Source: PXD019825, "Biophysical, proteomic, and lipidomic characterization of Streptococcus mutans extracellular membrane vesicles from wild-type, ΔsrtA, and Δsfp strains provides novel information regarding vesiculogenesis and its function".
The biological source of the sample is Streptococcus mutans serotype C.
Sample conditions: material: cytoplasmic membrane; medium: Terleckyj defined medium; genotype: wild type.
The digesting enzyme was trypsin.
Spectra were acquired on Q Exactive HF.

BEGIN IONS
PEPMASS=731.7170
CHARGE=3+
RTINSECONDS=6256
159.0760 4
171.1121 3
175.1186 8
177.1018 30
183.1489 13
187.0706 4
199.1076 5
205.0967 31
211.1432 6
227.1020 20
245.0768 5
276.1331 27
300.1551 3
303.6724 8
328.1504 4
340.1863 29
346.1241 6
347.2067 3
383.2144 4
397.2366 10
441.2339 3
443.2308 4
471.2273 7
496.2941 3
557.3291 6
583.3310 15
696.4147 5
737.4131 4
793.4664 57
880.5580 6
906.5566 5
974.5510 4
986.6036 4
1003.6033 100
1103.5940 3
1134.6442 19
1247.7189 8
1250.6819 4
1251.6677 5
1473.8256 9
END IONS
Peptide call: GFAVDETPELMPLPISLAHR
Confidence: 99%
Modified residues: none | Elemental formula: C99H157N25O29S | Calculated mass: 2192.1300 Da | Precursor mass error: -0.4 ppm | Backbone bonds with an ion: 13 of 19 | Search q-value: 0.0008 | Protein: S-adenosylmethionine synthase (metK, Q8DT23) | Position in protein: 136-155 | Residues the ladder does not order: G1-F2, V4-T7, P8-E9, A18-H19
Labelled peaks: internal AV at 171.11 | y1 at 175.12 | a2 at 177.10 | internal PL-CO at 183.15 | internal TP at 199.11 | b2 at 205.10 | internal PL at 211.14 | internal PE at 227.10 | internal DE at 245.08 | b3 at 276.13 | internal ETP at 328.15 | internal PEL at 340.19 | internal DET at 346.12 | y3 at 383.21 | y7^2 at 397.24 | internal TPEL at 441.23 | internal PELM at 471.23 | y4 at 496.29 | y5 at 583.33 | y6 at 696.41 | y13^2 at 737.41 | y7 at 793.47 | y8 at 906.56 | y9 at 1003.60 | y10 at 1134.64 | y11 at 1247.72 | y13 at 1473.83